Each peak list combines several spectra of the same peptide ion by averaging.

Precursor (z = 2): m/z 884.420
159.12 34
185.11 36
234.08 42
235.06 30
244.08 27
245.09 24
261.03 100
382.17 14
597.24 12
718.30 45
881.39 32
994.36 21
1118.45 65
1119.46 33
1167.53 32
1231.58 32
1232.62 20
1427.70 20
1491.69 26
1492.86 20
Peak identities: 234.08 (y2+ +SK) | 1118.45 (y10+) | 1231.58 (y11+ +I) | 1491.69 (y13+ +PY) | 994.36 (b9-H2O+) | 1119.46 (y10+ M+1) | 1232.62 (y11+ M+1) | 1492.86 (y13+ M+1)
Candidate: EM(+15.99)PYIASM(+15.99)GIYVFSK [0.90]
PTMs: oxidation on M2 and oxidation on M8
Formula: C81H122N16O24S2
Monoisotopic mass: 1766.8259 Da
Intensity explained: 39%
Stretches of unproven order: E1-M2, P3-Y4, A6-F13, S14-K15

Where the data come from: In terms of species, the sample is from Zea mays. Fragmentation was done with HCD. Expect fragment mass errors of up to 0.5 m/z.